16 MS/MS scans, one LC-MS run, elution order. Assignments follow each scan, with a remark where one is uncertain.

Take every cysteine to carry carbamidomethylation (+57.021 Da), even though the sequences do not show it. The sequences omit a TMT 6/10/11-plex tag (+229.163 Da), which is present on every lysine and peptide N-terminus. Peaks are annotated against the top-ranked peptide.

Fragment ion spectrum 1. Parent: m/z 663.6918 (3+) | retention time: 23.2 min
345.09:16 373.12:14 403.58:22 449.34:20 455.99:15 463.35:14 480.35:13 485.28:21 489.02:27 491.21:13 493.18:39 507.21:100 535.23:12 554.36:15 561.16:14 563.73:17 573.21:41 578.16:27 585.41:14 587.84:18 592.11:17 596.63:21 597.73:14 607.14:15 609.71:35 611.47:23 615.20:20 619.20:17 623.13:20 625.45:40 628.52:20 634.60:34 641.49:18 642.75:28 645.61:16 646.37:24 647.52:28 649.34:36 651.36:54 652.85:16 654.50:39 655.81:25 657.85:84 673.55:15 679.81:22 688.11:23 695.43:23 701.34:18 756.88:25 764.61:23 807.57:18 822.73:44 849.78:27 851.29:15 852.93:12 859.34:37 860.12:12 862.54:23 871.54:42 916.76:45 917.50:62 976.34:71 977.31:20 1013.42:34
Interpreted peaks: none made
Sequence: unidentified
Neutral mass: 1988.054 Da

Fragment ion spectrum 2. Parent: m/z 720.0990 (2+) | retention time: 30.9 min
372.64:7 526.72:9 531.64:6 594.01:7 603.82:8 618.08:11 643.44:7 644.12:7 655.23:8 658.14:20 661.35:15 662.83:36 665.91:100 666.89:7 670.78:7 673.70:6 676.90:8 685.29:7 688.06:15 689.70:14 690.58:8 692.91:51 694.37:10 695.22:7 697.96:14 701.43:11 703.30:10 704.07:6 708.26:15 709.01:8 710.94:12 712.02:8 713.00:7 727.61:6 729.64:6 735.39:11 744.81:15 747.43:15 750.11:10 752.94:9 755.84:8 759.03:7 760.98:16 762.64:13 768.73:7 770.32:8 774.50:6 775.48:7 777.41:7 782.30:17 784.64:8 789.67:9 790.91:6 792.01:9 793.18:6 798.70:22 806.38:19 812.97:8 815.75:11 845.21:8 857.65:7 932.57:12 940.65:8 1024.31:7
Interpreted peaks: none made
Sequence: unassigned
Neutral mass: 1438.183 Da

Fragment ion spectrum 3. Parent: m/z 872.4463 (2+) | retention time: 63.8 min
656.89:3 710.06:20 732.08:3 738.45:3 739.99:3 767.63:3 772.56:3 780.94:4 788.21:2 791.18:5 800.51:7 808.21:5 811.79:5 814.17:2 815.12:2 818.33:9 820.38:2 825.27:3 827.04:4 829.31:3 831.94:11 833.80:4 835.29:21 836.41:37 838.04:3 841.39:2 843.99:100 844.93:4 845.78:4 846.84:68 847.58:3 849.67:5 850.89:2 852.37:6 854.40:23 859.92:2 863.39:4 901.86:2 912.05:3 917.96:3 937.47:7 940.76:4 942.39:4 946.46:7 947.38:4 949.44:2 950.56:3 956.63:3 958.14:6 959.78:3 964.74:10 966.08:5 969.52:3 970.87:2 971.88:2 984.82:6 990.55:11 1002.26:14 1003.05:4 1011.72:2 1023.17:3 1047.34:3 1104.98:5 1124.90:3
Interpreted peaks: none made
Sequence: unassigned
Neutral mass: 1742.878 Da

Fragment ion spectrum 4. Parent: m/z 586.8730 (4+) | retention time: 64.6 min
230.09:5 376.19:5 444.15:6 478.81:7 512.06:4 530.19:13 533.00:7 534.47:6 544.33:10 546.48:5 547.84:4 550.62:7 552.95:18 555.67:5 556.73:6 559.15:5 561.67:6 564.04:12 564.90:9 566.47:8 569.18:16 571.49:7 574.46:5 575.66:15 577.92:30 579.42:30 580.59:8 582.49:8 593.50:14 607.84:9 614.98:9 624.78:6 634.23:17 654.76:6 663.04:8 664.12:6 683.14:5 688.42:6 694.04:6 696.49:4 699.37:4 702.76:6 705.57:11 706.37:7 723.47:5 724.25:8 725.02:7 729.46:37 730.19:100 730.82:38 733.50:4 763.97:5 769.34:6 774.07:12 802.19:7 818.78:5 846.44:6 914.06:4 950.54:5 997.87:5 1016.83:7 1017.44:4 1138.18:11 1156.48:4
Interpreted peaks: 376.19 -> y1, 530.19 -> y3, 544.33 -> y6²⁺, 688.42 -> b6, 729.46 -> b11²⁺, 582.49 -> precursor-H2O⁴⁺
Sequence: GAGSGELKVTVKGPK [probable, 85%]
Modifications: only the fixed ones; Error: -1.4 ppm; Matched intensity: 12%; Cleavages seen: 5 of 14; Neutral mass: 2343.463 Da

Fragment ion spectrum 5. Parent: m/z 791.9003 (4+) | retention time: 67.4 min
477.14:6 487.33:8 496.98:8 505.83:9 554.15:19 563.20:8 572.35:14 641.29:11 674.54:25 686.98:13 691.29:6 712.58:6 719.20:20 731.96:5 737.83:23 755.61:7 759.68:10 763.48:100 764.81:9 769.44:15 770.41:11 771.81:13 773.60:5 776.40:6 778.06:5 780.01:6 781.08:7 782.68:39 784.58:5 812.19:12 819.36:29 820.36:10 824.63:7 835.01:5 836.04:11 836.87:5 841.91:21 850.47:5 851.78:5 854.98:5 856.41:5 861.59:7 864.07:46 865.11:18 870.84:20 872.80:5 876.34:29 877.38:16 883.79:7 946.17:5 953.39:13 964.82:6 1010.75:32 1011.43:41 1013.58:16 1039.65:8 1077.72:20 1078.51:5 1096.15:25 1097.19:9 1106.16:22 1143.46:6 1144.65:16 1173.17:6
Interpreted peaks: none made
Sequence: unidentified
Neutral mass: 3163.572 Da

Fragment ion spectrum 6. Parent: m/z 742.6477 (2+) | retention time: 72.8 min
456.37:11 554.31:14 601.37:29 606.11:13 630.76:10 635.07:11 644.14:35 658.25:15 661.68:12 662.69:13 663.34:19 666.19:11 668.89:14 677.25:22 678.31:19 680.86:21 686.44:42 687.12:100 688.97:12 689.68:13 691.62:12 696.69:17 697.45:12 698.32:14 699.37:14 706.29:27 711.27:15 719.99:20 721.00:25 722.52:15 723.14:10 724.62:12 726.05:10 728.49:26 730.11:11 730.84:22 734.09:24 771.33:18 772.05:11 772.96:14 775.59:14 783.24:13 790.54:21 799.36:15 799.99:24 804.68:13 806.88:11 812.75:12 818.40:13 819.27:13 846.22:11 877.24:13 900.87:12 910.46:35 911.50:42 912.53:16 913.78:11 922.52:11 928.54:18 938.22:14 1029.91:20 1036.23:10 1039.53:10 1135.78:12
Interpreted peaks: none made
Sequence: unknown
Neutral mass: 1483.281 Da

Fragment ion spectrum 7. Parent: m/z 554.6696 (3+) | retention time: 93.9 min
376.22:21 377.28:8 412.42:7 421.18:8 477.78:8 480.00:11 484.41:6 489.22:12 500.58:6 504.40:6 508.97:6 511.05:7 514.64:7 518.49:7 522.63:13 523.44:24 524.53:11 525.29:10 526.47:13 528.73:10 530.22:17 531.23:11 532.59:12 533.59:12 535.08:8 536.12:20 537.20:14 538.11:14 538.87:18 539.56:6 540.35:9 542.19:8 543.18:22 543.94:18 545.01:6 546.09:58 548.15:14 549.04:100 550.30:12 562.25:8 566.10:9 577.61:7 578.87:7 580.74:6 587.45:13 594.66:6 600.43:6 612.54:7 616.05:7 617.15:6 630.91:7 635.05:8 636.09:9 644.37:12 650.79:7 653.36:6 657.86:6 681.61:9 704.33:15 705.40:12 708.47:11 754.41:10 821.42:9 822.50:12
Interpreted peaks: 376.22 -> y1, 489.22 -> y2, 704.33 -> y4, 421.18 -> y5²⁺, 477.78 -> y6²⁺, 708.47 -> b4, 821.42 -> b5, 480.00 -> b6²⁺, 523.44 -> b7²⁺, 587.45 -> b8²⁺
Sequence: LTTYLHSQLK [likely, 65%]
Neutral mass: 1660.987 Da

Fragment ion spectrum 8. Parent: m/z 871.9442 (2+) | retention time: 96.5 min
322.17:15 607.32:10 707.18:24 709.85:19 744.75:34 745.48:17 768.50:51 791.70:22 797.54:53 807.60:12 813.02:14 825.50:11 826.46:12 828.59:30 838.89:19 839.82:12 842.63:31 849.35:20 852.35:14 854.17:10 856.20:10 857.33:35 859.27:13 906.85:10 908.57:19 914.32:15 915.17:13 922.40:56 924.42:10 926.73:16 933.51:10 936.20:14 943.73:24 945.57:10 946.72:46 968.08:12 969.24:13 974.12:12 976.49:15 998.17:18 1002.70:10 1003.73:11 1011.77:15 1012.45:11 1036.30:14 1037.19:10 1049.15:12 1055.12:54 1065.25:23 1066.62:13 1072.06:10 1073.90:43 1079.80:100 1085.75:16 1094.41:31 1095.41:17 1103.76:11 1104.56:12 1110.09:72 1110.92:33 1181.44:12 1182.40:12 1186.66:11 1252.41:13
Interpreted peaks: none made
Sequence: no peptide assigned
Neutral mass: 1741.874 Da

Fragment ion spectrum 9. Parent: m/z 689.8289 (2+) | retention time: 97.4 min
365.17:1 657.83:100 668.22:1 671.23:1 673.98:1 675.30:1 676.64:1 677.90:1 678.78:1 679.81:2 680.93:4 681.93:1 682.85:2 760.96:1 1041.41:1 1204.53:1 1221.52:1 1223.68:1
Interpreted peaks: none made
Sequence: not identified
Neutral mass: 1377.643 Da

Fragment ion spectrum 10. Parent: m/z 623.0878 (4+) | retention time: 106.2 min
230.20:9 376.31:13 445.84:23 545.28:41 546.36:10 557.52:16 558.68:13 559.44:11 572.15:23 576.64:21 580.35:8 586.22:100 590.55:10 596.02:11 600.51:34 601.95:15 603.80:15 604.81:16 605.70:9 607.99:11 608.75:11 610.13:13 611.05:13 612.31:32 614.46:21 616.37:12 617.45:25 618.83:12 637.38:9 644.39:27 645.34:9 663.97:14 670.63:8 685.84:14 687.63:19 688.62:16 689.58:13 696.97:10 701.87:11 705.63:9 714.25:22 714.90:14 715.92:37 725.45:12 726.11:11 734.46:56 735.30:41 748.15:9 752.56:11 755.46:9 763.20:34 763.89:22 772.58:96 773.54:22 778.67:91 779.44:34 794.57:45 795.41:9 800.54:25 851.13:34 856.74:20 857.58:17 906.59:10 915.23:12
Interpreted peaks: 637.38 -> y5, 734.46 -> y6, 715.92 -> y18³⁺, 545.28 -> b3, 644.39 -> b4, 687.63 -> b10²⁺, 800.54 -> b12²⁺, 586.22 -> b13³⁺, 755.46 -> b5-NH3, 600.51 -> b9-H2O²⁺, 772.58 -> b5 or b18³⁺, 546.36 -> b3 M+1, 645.34 -> b4 M+1
Sequence: DSIVQLCTARPERPMAFLR [likely, 70%]
Neutral mass: 2488.322 Da

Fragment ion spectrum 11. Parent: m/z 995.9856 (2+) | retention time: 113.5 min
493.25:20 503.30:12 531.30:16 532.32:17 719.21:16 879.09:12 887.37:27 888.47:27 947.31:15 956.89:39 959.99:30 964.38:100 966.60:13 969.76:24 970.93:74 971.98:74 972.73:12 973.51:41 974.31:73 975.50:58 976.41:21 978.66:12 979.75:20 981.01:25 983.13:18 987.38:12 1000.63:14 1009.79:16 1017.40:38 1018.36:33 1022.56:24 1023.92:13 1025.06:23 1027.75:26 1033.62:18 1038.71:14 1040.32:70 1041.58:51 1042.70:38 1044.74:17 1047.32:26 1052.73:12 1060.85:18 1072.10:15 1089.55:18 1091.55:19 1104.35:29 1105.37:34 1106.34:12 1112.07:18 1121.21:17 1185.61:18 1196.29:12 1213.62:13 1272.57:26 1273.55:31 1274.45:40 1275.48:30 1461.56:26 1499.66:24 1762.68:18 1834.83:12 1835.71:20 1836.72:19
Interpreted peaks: none made
Sequence: unassigned
Neutral mass: 1989.957 Da

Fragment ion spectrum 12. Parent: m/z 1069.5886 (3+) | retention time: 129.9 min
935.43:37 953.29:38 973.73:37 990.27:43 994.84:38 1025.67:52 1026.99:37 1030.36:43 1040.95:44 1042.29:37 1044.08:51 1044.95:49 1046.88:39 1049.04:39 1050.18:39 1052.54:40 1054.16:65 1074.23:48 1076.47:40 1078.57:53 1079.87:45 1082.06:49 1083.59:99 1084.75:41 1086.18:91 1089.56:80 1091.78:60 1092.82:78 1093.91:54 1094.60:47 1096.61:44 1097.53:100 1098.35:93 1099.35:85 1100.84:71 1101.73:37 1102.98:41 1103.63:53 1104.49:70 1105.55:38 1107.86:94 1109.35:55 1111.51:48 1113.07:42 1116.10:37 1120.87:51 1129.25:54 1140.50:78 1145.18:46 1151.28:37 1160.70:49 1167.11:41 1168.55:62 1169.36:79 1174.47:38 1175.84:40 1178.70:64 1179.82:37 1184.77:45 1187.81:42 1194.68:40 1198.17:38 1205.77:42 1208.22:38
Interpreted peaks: none made
Sequence: no confident match
Neutral mass: 3205.744 Da

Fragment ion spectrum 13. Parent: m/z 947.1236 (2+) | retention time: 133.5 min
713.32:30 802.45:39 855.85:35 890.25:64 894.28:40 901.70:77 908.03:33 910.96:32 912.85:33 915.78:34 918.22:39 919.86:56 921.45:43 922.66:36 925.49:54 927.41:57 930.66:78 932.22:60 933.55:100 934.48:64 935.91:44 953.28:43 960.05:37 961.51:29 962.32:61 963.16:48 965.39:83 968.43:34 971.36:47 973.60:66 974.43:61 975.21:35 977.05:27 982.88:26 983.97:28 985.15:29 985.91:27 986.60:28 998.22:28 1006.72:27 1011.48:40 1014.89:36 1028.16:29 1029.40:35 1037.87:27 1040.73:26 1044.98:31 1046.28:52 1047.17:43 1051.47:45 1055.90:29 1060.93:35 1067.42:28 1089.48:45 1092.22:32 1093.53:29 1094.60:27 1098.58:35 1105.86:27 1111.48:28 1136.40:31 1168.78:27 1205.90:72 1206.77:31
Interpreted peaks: none made
Sequence: no peptide assigned
Neutral mass: 1892.233 Da

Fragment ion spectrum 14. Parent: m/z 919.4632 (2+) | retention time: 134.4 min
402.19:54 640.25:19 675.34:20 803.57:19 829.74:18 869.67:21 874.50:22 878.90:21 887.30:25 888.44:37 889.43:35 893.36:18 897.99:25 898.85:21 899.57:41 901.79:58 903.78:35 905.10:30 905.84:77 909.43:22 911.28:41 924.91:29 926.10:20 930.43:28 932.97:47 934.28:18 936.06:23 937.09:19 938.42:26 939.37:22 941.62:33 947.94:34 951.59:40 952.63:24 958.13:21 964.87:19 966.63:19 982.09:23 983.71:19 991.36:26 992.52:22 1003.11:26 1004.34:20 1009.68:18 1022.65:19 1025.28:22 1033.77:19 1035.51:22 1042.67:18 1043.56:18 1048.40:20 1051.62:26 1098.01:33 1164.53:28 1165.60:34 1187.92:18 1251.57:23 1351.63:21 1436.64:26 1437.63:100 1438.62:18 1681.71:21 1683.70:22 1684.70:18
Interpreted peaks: 888.44 -> y7, 1035.51 -> y8, 1436.64 -> y11, 402.19 -> b2, 675.34 -> b4, 1051.62 -> b7, 1164.53 -> b8, 911.28 -> precursor-NH3²⁺
Sequence: GDWSQFTLWQQGR [possible, 45%]
Neutral mass: 1836.912 Da

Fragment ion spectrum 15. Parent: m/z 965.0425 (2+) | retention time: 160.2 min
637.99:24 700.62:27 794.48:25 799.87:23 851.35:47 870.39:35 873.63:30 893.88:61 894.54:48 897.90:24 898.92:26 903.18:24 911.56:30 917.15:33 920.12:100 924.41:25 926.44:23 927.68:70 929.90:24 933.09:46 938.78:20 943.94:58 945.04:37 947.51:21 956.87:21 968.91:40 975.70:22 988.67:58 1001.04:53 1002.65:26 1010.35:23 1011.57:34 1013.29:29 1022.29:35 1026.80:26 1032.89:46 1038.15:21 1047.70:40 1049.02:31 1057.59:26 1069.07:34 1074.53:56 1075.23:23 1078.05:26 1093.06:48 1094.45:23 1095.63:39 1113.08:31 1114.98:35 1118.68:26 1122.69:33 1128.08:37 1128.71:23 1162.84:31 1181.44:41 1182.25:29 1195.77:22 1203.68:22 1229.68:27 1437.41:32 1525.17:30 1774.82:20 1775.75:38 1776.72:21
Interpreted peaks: none made
Sequence: unassigned
Neutral mass: 1928.070 Da

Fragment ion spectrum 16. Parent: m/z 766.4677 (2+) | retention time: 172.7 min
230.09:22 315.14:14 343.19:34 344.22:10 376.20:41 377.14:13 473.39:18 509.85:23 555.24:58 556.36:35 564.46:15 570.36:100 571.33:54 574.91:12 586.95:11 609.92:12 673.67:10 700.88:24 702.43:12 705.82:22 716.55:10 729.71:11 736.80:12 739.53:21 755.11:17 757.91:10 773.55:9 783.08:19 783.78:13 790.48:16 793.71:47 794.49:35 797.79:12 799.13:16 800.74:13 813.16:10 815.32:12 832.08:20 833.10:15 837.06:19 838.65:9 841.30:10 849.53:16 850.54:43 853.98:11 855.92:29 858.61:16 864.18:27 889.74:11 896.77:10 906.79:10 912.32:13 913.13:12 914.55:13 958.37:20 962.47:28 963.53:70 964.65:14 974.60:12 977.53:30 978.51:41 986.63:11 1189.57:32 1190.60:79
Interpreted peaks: 376.20 -> y1, 473.39 -> y2, 570.36 -> y3, 977.53 -> y6, 1189.57 -> y8, 343.19 -> b1, 555.24 -> b3, 702.43 -> b4, 849.53 -> b5, 962.47 -> b6, 315.14 -> a1, 377.14 -> y1 M+1
Sequence: IPDFFIPPK [probable, 85%]
Modifications: only the fixed ones; Error: -0.5 ppm; Matched intensity: 27%; Cleavages seen: 7 of 8; Protein's organism: Homo sapiens; Neutral mass: 1530.921 Da

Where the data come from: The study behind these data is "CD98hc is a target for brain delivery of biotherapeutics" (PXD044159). Taxonomy: Homo sapiens. Peptides were produced with trypsin as the protease. The fragmentation method was CID, and the measurements were made on Orbitrap Fusion. Fragment masses are of low resolution, good to about 0.5 m/z.